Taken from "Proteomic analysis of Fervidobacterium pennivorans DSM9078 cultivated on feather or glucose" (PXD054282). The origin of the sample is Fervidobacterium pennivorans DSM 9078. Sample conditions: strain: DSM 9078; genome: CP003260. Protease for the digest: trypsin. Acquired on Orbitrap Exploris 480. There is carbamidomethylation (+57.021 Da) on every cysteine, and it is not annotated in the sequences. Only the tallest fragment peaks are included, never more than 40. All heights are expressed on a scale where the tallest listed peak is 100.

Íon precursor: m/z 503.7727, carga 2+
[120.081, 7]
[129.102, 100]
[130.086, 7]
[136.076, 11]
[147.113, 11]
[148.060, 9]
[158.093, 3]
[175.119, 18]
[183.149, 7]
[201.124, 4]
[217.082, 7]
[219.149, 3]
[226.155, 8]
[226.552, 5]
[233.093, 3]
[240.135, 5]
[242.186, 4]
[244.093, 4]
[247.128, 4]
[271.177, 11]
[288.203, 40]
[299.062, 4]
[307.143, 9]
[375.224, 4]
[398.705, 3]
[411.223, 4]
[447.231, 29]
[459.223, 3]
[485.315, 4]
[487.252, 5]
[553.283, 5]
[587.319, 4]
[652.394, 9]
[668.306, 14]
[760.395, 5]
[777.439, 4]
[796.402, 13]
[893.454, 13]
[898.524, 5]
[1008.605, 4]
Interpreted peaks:
129.102  y1-H2O
447.231  y7++
668.306  y5
893.454  y7
796.402  y6
147.113  y1
307.143  y2
183.149  a2
120.081  imm F
130.086  y1-NH3
553.283  y4
587.319  int. PKDFV
398.705  y6++
Suggested sequence: IPKDFVCK, 0.99
Monoisotopic mass: 1005.5317 Da | Error: -0.9 ppm | Cleavages seen: 6 of 7 | Source protein: GGDEF domain-containing protein (Ferpe_0755, H9UBI0) | Position in protein: 73-80 | Organism: Fervidobacterium pennivorans | Residues the ladder does not order: F5-V6